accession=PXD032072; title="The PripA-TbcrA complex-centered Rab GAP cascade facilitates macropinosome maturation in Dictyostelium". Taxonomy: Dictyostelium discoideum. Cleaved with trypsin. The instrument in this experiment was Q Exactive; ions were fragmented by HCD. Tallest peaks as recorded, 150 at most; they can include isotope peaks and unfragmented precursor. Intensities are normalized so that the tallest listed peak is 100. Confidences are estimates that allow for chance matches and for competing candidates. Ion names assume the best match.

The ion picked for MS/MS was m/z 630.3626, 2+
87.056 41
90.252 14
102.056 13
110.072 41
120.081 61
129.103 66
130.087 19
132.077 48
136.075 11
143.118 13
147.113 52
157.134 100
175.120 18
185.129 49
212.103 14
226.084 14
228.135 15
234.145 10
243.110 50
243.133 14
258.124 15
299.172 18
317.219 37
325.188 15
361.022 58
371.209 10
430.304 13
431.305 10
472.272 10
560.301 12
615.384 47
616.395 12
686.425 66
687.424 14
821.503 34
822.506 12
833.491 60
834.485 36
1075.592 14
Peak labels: a2 (157.134), y7 (686.425), y1-H2O (129.103), immonium F (120.081), y8 (833.491), y1 (147.113), int NQ (243.110), b2 (185.129), y6 (615.384), immonium N (87.056), y3 (317.219), y1-NH3 (130.087), b3 (299.172), int IN (228.135), y7 iso1 (687.424), y10 (1075.592), y4 (430.304)
Best match: AINQFAGQIGLK (confident)
Mods: none
Formula: C57H94N16O16
Calculated mass: 1258.7034 Da
Error: +5.8 ppm
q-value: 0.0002
Protein: Uncharacterized protein (DDB_G0279227, Q54X39)
Residues: 43-54
Taxon: Dictyostelium discoideum
Neutral mass: 1258.711 Da
Order not shown by the fragments: A1-I2, G7-Q8, G10-L11